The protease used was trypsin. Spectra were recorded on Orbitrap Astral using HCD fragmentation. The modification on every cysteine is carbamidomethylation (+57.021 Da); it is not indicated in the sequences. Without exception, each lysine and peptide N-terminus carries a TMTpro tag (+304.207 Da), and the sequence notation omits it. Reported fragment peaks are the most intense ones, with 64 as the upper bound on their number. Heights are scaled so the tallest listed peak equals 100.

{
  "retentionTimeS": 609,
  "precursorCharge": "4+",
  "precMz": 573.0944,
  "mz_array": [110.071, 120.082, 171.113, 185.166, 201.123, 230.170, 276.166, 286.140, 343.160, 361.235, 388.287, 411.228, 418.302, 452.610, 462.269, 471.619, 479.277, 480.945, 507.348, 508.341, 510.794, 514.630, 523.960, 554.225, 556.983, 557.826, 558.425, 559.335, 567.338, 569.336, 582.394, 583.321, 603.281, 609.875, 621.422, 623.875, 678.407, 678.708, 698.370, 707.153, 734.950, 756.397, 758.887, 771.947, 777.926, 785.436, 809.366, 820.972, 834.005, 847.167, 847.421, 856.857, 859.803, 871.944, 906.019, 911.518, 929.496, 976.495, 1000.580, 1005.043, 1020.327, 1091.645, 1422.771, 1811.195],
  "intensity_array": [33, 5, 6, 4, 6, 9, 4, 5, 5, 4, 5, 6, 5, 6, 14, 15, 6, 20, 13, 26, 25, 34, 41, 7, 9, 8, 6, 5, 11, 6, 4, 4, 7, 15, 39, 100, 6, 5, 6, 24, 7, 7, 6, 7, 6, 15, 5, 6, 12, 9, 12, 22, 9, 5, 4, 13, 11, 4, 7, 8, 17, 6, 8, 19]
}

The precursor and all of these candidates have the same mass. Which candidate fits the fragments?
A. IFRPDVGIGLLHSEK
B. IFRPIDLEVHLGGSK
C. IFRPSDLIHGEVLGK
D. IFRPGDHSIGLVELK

Option C: IFRPSDLIHGEVLGK.

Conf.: 99%
Matched peaks: 110.071 -> imm. H | 120.082 -> imm. F | 171.113 -> internal LG | 286.140 -> internal GEV | 361.235 -> b3++ | 418.302 -> b1 | 462.269 -> y10+++ | 480.945 -> b10+++ | 508.341 -> y2 | 510.794 -> b6++ | 523.960 -> b11+++ | 556.983 -> b12+++ | 567.338 -> b7++ | 621.422 -> y3 | 623.875 -> b8++ | 785.436 -> b11++ | 911.518 -> b14-NH3++